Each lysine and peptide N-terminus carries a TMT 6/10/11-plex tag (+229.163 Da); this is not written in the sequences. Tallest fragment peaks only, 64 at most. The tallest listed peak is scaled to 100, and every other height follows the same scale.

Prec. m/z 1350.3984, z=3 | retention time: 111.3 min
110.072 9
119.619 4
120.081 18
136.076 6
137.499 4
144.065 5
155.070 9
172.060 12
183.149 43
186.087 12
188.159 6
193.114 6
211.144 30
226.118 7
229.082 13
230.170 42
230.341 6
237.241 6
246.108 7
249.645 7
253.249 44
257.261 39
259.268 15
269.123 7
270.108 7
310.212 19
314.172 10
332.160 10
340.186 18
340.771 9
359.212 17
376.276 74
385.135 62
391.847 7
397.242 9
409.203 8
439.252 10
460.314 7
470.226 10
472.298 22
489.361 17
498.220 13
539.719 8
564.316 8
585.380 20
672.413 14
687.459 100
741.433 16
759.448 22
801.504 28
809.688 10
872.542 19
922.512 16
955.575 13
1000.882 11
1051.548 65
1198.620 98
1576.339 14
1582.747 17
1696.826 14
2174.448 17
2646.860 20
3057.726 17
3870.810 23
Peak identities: 120.081 [F immonium] | 136.076 [Y immonium] | 183.149 [internal-IP-CO] | 186.087 [internal-AN] | 211.144 [internal-IP] | 230.170 [cleaved tag] | 270.108 [internal-PGD] | 310.212 [internal-PIV] | 314.172 [internal-ALE] | 359.212 [b1] | 376.276 [y1] | 385.135 [internal-PGDD] | 397.242 [internal-PIVS] | 439.252 [internal-DIPI] | 472.298 [b2] | 489.361 [y2] | 498.220 [internal-PGDDI] | 585.380 [b3] | 672.413 [b4] | 687.459 [y4] | 741.433 [b5-H2O] | 759.448 [b5] | 801.504 [y5] | 872.542 [y6] | 922.512 [b6] | 955.575 [y7-CH4SO] | 1051.548 [b7] | 1198.620 [b8] | 1582.747 [b12]
Likeliest peptide: ELLSSYEFPGDDIPIVSGSALLALEALM[Oxidation]ANPTLK (90%)
Modified residues: oxidation on M28 | Precursor error: -0.1 ppm | Intensity explained: 67% | Backbone bonds with an ion: 14 of 33 | Residues whose order the peaks leave open: P9-D12, I13-M28, P31-T32

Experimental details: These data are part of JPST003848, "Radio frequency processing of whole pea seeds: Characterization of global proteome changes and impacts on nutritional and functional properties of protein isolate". Organism: Lathyrus oleraceus subsp. oleraceus. Sample conditions: material: seed protein isolate. The digestion used trypsin. Instrument = Q Exactive.